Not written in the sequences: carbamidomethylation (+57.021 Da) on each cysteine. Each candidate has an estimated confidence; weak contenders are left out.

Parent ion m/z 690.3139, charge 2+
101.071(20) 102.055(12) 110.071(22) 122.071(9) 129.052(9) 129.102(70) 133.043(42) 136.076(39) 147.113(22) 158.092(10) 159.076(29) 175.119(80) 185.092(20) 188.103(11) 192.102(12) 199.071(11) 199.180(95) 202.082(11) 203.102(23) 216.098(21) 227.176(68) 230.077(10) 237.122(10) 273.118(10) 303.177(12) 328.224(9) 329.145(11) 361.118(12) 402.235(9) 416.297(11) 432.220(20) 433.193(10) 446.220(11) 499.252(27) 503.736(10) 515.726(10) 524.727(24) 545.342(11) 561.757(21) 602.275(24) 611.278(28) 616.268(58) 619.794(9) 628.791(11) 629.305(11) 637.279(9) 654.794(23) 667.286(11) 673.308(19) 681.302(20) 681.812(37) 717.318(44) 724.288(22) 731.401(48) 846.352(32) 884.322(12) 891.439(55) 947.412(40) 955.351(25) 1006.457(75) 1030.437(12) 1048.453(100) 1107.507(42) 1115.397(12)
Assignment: ASNTDCGEELKR [99%]
Mods: only the fixed ones
Monoisotopic mass: 1378.6147 Da
Precursor error: -1.0 ppm
Share of listed intensity explained: 33%
Annotated peaks: 175.12 -> y(1) | 1006.46 -> y(8) | 891.44 -> y(7) | 731.40 -> y(6) | 133.04 -> immonium C(cam) | 1107.51 -> y(9) | 159.08 -> b(2) | 611.28 -> y(10)++ | 602.28 -> y(10)-H2O++ | 654.79 -> y(11)++ | 681.30 -> precursor-H2O++ | 102.06 -> immonium E | 545.34 -> y(4) | 416.30 -> y(3) | 446.22 -> y(7)++ | 158.09 -> y(1)-NH3 | 273.12 -> b(3) | 503.74 -> y(8)++

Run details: The specimen is from Giardia lamblia ATCC 50803. Proteolysis: trypsin. The spectra come from Q Exactive Plus, and fragmentation was by HCD.